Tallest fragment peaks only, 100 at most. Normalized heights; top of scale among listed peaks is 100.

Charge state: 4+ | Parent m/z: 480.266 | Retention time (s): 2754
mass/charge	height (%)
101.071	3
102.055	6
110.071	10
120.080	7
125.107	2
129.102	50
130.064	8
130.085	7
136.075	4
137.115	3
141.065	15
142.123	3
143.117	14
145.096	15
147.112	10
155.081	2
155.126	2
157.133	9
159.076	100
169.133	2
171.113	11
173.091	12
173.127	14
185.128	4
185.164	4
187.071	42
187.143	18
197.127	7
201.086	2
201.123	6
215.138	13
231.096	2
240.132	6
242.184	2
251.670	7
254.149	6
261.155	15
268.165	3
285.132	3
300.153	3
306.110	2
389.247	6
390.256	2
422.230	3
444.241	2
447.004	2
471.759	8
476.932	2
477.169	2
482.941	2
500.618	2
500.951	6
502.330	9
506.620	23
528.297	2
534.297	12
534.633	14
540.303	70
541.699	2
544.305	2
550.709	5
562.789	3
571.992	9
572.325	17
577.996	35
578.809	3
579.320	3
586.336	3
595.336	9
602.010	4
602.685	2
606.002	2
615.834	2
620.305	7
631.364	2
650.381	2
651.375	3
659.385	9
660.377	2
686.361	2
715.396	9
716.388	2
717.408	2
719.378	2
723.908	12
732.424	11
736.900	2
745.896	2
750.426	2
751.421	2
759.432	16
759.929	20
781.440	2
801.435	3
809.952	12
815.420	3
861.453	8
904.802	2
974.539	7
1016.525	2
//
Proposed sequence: DALTAEKSKIETEIKNK
Assignment confidence: confident
Could also be: none in contention
Mods: none; Calculated mass: 1917.0419 Da; Share of listed intensity explained: 69%; Protein match: Calcyclin-binding protein (CACYBP, Q9HB71); Position in protein: 27-43
Peak assignments: immonium E = 102.06 | y1-18 = 129.10 | y1-17 = 130.09 | internal TA-28 = 145.10 | y1 = 147.11 | internal TA-18 = 155.08 | internal AL-28 = 157.13 | a2 = 159.08 | internal TA = 173.09 | internal AL = 185.13 | b2 = 187.07 | internal LT-28 = 187.14 | internal LT-18 = 197.13 | internal AE = 201.09 | internal LT = 215.14 | internal ET = 231.10 | internal KI = 242.18 | y4^2 = 251.67 | y2 = 261.16 | b3 = 300.15 | y3 = 389.25 | y7-18^2 = 422.23 | y12^3 = 482.94 | y4 = 502.33 | y13^3 = 506.62 | y14^3 = 540.30 | y15^3 = 578.00 | y10-18^2 = 586.34 | y10^2 = 595.34 | y5 = 631.36 | y11-18^2 = 650.38 | y11^2 = 659.39 | y6-17 = 715.40 | y12^2 = 723.91 | y6 = 732.42 | y13-18^2 = 750.43 | y13^2 = 759.43 | y13^2 iso1 = 759.93 | y14-17^2 = 801.44 | y14^2 = 809.95 | y7 = 861.45 | y8 = 974.54

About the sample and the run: Sample: Homo sapiens. Experimental condition: extract: whole proteome; method: triplex SILAC (light/medium/heavy), basic reversed-phase fractionation, Q Exactive; silac mix: light lenalidomide 1 uM, medium lenalidomide 10 uM, heavy DMSO; fraction: 18. The digesting enzyme was trypsin. Tandem mass spectra were obtained by HCD.